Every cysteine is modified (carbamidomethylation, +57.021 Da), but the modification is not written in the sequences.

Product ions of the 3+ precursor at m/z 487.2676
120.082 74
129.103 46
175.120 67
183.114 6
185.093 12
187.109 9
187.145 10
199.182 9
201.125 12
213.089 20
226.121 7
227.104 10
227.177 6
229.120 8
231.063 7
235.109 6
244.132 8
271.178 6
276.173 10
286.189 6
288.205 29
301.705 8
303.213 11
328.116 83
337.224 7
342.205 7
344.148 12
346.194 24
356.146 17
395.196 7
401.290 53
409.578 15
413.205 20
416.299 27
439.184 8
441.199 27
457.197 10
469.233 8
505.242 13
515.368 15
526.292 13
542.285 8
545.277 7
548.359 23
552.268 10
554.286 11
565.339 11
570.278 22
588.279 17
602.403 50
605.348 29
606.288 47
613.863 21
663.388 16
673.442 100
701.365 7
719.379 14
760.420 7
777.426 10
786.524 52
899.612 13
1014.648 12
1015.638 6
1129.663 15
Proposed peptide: LPEETLNDFLLR (firm)
Theoretical neutral mass: 1458.7718 Da | Precursor error: +6.2 ppm | Share of listed intensity explained: 28% | Backbone bonds with an ion: 8 of 11 | Precursor neutral mass: 1458.781 Da | Residues whose order the peaks leave open: L1-E4
Fragment matches: 120.082 is Imm-F | 175.120 is y1 | 271.178 is y2-NH3 | 288.205 is y2 | 356.146 is internal PEE | 401.290 is y3 | 457.197 is internal PEET | 469.233 is b4 | 542.285 is a5 | 548.359 is y4 | 552.268 is b5-H2O | 570.278 is b5 | 663.388 is y5 | 777.426 is y6

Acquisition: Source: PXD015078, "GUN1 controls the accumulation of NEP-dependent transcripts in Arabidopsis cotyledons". Organism: Arabidopsis thaliana. Conditions of this sample: strain: Col-0; genotype: wild type; material: seedlings (cotyledons); treatment: lincomycin; time: 6 days after sowing; extract: soluble protein fraction. Protein digestion was performed with trypsin. Data acquired on Q Exactive.